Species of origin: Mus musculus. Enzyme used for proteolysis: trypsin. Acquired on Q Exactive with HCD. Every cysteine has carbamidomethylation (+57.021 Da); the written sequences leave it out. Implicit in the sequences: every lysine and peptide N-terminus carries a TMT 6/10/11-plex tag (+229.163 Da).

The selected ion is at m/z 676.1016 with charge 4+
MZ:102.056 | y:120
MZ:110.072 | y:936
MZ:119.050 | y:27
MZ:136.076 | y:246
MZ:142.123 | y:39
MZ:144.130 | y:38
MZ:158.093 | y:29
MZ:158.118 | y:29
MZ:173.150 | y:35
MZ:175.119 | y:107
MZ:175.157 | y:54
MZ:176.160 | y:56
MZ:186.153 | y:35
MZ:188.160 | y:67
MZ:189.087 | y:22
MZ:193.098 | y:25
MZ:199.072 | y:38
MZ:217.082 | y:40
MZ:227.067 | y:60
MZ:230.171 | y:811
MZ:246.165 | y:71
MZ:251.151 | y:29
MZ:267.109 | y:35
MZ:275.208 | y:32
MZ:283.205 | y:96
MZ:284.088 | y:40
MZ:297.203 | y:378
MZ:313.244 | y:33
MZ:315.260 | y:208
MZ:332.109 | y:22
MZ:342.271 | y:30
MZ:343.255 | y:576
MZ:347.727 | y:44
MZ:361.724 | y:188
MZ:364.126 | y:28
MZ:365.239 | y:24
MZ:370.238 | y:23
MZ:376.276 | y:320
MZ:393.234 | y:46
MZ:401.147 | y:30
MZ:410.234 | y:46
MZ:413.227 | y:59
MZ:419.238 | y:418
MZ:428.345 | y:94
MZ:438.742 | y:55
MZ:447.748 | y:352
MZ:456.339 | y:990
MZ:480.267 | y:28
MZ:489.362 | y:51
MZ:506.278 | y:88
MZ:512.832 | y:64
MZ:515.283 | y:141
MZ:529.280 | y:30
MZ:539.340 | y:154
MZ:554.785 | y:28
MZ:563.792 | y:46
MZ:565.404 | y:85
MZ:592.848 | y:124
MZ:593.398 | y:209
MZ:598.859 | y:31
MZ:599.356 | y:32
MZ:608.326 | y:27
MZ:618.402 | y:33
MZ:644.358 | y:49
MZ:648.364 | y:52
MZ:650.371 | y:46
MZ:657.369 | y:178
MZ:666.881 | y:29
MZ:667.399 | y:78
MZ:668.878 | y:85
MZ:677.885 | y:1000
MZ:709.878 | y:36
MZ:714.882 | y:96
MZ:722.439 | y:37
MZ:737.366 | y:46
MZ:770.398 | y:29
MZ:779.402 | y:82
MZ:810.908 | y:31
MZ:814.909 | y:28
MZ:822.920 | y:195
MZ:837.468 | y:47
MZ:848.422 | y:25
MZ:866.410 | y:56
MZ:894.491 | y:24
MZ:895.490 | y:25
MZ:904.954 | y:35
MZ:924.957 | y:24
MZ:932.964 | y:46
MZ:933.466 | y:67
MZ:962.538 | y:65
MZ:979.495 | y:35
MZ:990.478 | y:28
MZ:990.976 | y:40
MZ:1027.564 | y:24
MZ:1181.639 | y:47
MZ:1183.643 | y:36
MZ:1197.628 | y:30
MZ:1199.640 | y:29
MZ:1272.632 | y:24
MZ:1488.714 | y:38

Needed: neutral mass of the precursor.
First m/z − 1.00728, then × 4: 2700.377 Da.

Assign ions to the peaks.
376.276 y(1) | 539.340 y(2) | 667.399 y(3) | 512.832 y(4)^2+ | 592.848 y(5)^2+ | 657.369 y(6)^2+ | 714.882 y(7)^2+ | 779.402 y(8)^2+ | 822.920 y(9)^2+ | 932.964 y(11)^2+ | 990.478 y(12)^2+ | 343.255 b(1) | 456.339 b(2) | 593.398 b(3) | 297.203 b(3)^2+ | 722.439 b(4) | 361.724 b(4)^2+ | 837.468 b(5) | 419.238 b(5)^2+ | 894.491 b(6) | 447.748 b(6)^2+ | 529.280 b(7)^2+ | 650.371 y(3)-17 | 648.364 y(6)-18^2+ | 770.398 y(8)-18^2+ | 410.234 b(5)-18^2+ | 438.742 b(6)-18^2+ | 563.792 b(8)-18^2+ | 315.260 a(1) | 428.345 a(2) | 565.404 a(3) | 189.087 int. SE-28 | 199.072 int. SE-18 | 217.082 int. SE | 251.151 int. IH | 267.109 int. HE | 332.109 int. SED | 102.056 imm(E) | 110.072 imm(H) | 136.076 imm(Y) | 230.171 tag ion | 895.490 b(6) iso1 | 933.466 y(11)^2+ iso1 | 990.976 y(12)^2+ iso1

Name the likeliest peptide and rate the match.
1. IIHEDGYSEDECKQYK 0.99

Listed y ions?
y1, y2, y3, y4, y5, y6, y7, y8, y9, y11 and y12.